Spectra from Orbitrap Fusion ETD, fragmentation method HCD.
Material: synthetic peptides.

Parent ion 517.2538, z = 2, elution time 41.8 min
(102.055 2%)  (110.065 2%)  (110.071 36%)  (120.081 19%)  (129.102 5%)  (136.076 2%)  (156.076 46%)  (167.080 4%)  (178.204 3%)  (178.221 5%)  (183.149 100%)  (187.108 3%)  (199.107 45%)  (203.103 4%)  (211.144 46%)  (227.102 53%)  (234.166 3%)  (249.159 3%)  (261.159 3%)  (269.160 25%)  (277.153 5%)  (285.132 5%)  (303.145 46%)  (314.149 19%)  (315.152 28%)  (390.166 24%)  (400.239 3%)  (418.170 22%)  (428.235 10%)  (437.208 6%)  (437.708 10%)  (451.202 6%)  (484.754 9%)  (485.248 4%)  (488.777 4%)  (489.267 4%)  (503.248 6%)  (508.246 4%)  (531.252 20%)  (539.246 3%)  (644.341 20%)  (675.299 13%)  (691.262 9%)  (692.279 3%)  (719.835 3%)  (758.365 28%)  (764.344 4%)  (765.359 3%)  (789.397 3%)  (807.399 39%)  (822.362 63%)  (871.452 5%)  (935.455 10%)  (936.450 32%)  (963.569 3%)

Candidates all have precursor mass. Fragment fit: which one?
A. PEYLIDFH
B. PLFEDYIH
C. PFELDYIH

Option A. Matched b and y ions per candidate: 10 for A, 5 for B and 4 for C.

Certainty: very high
Interpreted peaks: 102.055 is Imm-E; 110.071 is Imm-H; 120.081 is Imm-F; 136.076 is Imm-Y; 156.076 is y1+; 199.107 is a2+; 227.102 is b2+; 249.159 is int. YL-CO; 277.153 is int. YL; 285.132 is y2-H2O+; 303.145 is y2+; 390.166 is b3+; 418.170 is y3+; 489.267 is int. LIDF; 503.248 is b4+; 508.246 is p-H2O++; 531.252 is y4+; 644.341 is y5+; 789.397 is y6-H2O+; 807.399 is y6+; 936.450 is y7+